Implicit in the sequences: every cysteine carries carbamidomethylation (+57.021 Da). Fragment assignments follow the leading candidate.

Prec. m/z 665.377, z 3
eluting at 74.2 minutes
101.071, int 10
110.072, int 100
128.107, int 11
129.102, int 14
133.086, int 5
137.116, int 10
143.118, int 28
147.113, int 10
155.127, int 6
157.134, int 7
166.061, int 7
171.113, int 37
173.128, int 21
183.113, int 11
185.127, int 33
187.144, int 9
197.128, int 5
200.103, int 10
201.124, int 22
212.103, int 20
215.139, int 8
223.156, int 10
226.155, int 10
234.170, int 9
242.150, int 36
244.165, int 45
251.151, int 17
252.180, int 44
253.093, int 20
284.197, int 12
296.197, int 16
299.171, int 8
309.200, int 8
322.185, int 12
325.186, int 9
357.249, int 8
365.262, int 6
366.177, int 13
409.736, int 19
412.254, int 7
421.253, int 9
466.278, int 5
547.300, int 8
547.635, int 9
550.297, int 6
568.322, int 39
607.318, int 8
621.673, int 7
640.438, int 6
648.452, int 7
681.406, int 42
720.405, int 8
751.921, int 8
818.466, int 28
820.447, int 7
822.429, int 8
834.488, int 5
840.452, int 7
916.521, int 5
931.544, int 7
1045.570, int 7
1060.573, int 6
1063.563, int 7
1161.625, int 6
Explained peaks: [(110.072, "imm(H)"), (681.406, "y5"), (568.322, "y4"), (171.113, "b2"), (242.150, "b3"), (185.127, "y1"), (818.466, "y6"), (143.118, "a2"), (253.093, "int(HD)"), (409.736, "y6^2+"), (251.151, "int(LH)"), (366.177, "int(LHD)"), (322.185, "y2"), (223.156, "int(LH-28)"), (421.253, "y3"), (187.144, "int(LT-28)"), (720.405, "b7"), (215.139, "int(LT)"), (607.318, "b6"), (751.921, "y12^2+"), (931.544, "y7"), (820.447, "y13^2+"), (1045.570, "b10-18"), (197.128, "int(LT-18)"), (466.278, "y7^2+"), (916.521, "b9-18")]
Assignment: GLALHDILTEIHLFVHR(+10.01) (confidence 99%)
PTMs: a heavy SILAC label on R17 | Share of listed intensity explained: 55% | Bond coverage: 13 of 16 | Species: Homo sapiens | Precursor neutral mass: 1993.109 Da | Residues the ladder does not order: G1-L2, L8-E10

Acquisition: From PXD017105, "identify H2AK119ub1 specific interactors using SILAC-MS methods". The sample was sourced from Homo sapiens. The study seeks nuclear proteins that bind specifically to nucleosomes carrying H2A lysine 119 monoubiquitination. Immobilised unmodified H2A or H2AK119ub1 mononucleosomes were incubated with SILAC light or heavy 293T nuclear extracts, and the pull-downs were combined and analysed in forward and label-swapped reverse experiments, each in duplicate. Recorded for this sample: strain: HEK293T; material: nuclear extract pull-down; extract: mononucleosome pull-down, in-gel digest; bait: H2AK119ub1 mononucleosome and unmodified H2A mononucleosome mixed. The proteins had been digested by trypsin. Spectra from Q Exactive, fragmentation method HCD.